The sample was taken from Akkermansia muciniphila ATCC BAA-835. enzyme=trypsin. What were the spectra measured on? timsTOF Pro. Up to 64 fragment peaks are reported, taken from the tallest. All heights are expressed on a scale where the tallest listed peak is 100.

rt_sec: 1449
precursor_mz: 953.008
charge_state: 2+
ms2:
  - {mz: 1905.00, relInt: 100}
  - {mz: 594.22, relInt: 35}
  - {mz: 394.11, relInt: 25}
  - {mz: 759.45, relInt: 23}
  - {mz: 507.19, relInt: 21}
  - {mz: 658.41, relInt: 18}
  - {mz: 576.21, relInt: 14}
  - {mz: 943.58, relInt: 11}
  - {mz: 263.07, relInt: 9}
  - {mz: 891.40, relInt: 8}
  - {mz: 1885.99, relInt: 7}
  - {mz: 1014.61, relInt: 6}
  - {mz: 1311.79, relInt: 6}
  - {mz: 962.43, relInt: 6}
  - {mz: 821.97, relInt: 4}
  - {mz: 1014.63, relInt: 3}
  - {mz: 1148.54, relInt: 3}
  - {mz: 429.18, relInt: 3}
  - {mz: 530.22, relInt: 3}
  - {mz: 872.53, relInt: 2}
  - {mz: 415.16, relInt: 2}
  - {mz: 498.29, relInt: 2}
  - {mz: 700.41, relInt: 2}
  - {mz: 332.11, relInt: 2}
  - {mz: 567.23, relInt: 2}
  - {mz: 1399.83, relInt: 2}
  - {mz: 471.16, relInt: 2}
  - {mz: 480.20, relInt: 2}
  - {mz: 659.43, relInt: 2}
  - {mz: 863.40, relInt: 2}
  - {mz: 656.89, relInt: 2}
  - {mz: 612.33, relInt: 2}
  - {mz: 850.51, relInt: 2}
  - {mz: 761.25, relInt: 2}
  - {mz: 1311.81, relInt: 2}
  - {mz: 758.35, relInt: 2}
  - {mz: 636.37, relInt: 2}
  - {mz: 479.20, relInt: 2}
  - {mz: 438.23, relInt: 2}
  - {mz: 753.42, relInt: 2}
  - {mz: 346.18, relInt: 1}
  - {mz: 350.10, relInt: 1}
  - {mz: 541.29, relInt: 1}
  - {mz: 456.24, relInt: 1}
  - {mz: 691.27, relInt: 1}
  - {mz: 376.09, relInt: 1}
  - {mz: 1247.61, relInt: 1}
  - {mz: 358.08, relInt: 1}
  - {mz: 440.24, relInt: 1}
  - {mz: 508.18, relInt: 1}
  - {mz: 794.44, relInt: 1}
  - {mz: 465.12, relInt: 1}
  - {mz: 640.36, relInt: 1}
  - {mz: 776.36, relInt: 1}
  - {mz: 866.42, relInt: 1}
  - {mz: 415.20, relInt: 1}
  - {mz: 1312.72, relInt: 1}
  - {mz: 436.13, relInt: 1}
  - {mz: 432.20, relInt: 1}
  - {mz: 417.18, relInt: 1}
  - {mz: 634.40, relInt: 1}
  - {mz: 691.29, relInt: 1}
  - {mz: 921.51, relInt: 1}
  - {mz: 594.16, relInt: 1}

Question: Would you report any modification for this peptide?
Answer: Yes: oxidation on M1.

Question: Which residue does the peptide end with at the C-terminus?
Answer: Lysine (K).

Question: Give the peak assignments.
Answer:
  263.07 b2+
  376.09 b3-H2O+
  394.11 b3+
  479.20 a4+
  507.19 b4+
  530.22 b5-CH4SO+
  576.21 b5-H2O+
  594.22 b5+
  658.41 y6+
  691.27 b6+
  759.45 y7+
  821.97 y16++
  872.53 y8+
  891.40 b8+
  943.58 y9+
  962.43 b9+
  1014.61 y10+
  1247.61 b12+
  1311.79 y13+
  1905.00 p+

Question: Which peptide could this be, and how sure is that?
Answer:
1. M[Oxidation]DMISPSIAALTPSLTLK (near certain)

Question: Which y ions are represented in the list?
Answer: y6, y7, y8, y9, y10, y13 and y16.

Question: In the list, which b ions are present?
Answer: b2, b3, b4, b5, b6, b8, b9 and b12.

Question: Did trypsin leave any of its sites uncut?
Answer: None.